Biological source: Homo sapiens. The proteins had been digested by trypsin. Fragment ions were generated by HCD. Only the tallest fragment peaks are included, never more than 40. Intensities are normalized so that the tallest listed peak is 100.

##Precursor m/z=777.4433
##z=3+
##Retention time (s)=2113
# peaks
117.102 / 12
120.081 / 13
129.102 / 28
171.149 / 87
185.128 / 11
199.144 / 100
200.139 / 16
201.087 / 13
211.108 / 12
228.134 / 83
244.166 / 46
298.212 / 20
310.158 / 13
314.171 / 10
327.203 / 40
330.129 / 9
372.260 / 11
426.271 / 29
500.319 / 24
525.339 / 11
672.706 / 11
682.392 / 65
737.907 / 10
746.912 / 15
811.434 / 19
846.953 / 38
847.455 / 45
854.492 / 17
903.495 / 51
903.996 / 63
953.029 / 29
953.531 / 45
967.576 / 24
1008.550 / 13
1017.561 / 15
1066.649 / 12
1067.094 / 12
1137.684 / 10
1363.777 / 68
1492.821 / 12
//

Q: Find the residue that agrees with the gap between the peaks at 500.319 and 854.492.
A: Gap: 354.173 | Match: lysine (K) with biotinylation | Residue mass: 354.173

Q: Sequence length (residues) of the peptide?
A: 20 residues in total.

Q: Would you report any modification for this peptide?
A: Yes. To report: biotinylation on K15.

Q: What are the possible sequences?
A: {"VVVQVLAEEPEAVLK(+226.08)GAKPK": 0.90}

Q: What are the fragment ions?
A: [(129.10, "y1-H2O"), (171.15, "a2"), (185.13, "LA internal"), (199.14, "b2"), (200.14, "AK internal"), (201.09, "AE internal"), (228.13, "VQ internal"), (244.17, "y2"), (298.21, "b3"), (314.17, "LAE internal"), (327.20, "VVQ internal"), (330.13, "AEE internal"), (372.26, "y3"), (426.27, "b4"), (500.32, "y5"), (525.34, "b5"), (682.39, "y11++"), (737.91, "y12-H2O++"), (746.91, "y12++"), (811.43, "y13++"), (846.95, "y14++"), (847.46, "y14++ 13C"), (854.49, "y6"), (903.50, "y15++"), (904.00, "y15++ 13C"), (953.03, "y16++"), (953.53, "y16++ 13C"), (967.58, "y7"), (1008.55, "y17-NH3++"), (1066.65, "y8"), (1137.68, "y9"), (1363.78, "y11"), (1492.82, "y12")]

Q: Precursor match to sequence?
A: Calculation gives m/z 777.4433, hence an error of +0.1 ppm.

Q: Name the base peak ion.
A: The annotation at m/z 199.144 is b2, which stands for the first 2 residues (VV), charge 1+.